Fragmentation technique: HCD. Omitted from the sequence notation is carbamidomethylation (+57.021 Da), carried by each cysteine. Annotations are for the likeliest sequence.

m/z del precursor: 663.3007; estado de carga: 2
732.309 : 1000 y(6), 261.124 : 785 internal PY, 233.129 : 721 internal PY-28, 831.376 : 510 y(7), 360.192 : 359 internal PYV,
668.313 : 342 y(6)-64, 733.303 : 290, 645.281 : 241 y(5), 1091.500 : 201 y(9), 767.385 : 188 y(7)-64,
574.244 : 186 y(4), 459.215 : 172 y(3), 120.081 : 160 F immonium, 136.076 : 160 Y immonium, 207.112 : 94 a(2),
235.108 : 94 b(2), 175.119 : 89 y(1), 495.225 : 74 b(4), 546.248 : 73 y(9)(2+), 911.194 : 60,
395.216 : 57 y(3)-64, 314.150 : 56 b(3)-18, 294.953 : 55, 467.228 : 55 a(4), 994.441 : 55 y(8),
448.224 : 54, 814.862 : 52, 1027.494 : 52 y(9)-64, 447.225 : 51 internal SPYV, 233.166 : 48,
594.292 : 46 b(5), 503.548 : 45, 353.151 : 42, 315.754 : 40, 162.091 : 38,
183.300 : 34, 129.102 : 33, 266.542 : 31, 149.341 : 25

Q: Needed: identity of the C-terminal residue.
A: R (arginine).

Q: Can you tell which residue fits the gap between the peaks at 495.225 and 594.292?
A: The difference is 99.067, which corresponds to valine (V), residue mass 99.068.

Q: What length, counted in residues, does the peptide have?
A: It has 11 residues.

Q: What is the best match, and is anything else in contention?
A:
1. FSPYVSADM[Oxidation]HR - 0.99

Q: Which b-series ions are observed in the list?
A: b2, b4 and b5.

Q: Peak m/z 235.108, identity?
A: The ion observed at m/z 235.108 is b(2). It represents the first 2 residues (FS), charge 1+.

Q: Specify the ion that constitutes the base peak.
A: The signal at m/z 732.309 is annotated y(6): the last 6 residues (SADMHR), charge 1+.

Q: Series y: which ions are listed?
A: y1, y3, y4, y5, y6, y7, y8 and y9.